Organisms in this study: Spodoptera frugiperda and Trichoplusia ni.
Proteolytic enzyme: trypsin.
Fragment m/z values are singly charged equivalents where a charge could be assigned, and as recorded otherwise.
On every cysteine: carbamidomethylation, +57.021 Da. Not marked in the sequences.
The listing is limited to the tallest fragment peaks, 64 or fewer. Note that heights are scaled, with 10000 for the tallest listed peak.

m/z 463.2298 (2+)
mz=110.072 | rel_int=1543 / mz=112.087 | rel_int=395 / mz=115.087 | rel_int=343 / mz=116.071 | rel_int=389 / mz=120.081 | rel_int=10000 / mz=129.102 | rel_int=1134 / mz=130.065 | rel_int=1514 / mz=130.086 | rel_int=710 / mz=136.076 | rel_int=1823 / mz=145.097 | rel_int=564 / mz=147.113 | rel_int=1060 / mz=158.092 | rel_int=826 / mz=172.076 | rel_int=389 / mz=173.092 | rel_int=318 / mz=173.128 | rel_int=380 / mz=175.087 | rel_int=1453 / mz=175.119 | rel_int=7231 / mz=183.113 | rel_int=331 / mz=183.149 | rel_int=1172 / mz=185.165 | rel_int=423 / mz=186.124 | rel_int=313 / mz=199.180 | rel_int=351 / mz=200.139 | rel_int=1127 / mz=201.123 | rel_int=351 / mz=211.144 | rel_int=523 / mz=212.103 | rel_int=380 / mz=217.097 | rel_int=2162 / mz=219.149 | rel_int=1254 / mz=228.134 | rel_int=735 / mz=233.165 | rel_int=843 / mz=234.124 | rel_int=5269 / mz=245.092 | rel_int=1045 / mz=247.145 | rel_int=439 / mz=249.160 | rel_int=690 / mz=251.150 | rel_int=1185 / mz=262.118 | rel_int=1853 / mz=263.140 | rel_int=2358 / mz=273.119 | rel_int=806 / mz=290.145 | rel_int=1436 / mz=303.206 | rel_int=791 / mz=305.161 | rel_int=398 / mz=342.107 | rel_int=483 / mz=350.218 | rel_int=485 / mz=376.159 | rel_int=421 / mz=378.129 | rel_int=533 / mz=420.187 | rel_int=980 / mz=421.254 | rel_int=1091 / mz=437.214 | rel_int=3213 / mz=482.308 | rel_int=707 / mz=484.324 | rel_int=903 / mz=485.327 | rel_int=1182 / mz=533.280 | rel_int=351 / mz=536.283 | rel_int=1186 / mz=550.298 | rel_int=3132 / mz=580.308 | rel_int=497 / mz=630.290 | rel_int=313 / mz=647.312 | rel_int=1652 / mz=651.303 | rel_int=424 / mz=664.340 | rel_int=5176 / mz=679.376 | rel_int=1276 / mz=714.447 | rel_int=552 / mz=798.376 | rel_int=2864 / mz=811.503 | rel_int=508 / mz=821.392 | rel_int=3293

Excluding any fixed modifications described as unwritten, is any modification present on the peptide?
No modification to report.

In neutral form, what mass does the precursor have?
The m/z less the proton mass (1.00728), all multiplied by 2, is 924.445 Da.

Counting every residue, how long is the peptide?
The peptide has 7 residues.

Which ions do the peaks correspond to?
immonium R-NH3 = 112.09; immonium F = 120.08; y1-NH3 = 158.09; y1 = 175.12; int NI-CO = 200.14; int NI = 228.13; a2 = 234.12; b2-NH3 = 245.09; b2 = 262.12; y2-NH3 = 273.12; y2 = 290.15; b3 = 376.16; y3-NH3 = 420.19; y3 = 437.21; y4 = 550.30; y5-NH3 = 647.31; y5 = 664.34

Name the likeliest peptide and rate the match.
{"NFNIFDR": "confident"}

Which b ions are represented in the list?
b2 and b3.

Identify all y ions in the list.
y1, y2, y3, y4 and y5.

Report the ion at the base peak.
For m/z 120.081, the assignment is immonium F: the immonium ion of phenylalanine.